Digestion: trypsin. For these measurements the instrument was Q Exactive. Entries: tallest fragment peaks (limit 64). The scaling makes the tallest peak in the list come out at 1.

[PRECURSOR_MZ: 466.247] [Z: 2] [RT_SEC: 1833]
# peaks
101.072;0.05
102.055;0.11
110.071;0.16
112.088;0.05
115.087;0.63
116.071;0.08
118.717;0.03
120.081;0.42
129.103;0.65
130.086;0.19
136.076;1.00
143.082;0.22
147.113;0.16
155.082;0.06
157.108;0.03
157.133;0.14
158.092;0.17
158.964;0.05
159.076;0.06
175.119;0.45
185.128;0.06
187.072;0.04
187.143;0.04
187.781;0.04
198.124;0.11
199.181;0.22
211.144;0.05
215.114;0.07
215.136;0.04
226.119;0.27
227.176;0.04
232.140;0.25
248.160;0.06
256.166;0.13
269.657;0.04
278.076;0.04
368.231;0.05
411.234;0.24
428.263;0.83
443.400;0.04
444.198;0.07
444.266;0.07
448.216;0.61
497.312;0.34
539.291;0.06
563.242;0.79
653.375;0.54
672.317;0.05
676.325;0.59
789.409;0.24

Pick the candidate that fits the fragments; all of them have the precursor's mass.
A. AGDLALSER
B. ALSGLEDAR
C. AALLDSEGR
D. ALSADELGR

Option C: AALLDSEGR.

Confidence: very high
Explained peaks:
  102.06 E immonium
  112.09 R-NH3 immonium
  115.09 a2
  143.08 b2
  157.11 y1-H2O
  158.09 y1-NH3
  175.12 y1
  215.11 y2-NH3
  232.14 y2
  256.17 b3
  448.22 y4
  563.24 y5
  676.33 y6
  789.41 y7